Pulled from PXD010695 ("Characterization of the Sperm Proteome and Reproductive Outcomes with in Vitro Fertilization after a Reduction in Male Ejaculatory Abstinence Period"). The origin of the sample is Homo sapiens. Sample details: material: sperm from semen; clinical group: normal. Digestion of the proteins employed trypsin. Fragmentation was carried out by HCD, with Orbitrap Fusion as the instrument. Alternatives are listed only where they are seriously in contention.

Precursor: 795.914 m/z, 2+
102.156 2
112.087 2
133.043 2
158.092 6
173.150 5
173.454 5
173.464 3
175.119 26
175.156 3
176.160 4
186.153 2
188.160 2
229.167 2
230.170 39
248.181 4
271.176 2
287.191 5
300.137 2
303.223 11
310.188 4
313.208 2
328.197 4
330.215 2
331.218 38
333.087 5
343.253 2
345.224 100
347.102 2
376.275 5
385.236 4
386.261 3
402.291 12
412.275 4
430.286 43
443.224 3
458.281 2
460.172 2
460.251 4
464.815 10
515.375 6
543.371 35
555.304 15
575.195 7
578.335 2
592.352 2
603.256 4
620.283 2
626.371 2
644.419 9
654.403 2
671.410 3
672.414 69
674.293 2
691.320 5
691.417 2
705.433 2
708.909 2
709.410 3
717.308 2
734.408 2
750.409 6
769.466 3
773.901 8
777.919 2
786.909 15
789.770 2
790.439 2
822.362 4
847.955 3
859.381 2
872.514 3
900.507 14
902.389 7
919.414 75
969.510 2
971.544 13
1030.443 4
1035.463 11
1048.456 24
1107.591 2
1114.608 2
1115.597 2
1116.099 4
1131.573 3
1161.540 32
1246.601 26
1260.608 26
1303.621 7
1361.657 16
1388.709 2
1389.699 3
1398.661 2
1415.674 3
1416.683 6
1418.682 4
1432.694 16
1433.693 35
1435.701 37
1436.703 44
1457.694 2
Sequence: (tmt)-TVIEPMAC(cam)DGLR
Assignment confidence: very high, 99%
Modifications: a TMT 6/10/11-plex tag on the N-terminus and carbamidomethylation on C8
Elemental formula: C64[13C]4H116N17[15N]O21S2
Calculated mass: 1589.8108 Da
Matched intensity: 68%
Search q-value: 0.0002
Protein's organism: Homo sapiens
Fragment annotation: 112.087 imm R-NH3; 133.043 imm C(cam); 158.092 y1-NH3; 175.119 y1; 230.170 whole tag; 271.176 y2-NH3; 300.137 int(PMA); 303.223 a1; 328.197 y3-NH3; 331.218 b1; 333.087 int(C(cam)DG); 345.224 y3; 347.102 int(AC(cam)D); 402.291 a2; 412.275 b2-H2O; 430.286 b2; 443.224 y4-NH3; 460.172 int(PMAC(cam)); 460.251 y4; 515.375 a3; 543.371 b3; 575.195 int(PMAC(cam)D); 603.256 y5-NH3; 620.283 y5; 644.419 a4; 654.403 b4-H2O; 672.414 b4; 674.293 y6-NH3; 691.320 y6; 769.466 b5; 786.909 p-H2O^2+; 822.362 y7; 872.514 a6; 900.507 b6; 902.389 y8-NH3; 919.414 y8; 971.544 b7; 1030.443 y9-H2O; 1048.456 y9; 1131.573 b8; 1161.540 y10; 1246.601 b9; 1260.608 y11; 1303.621 b10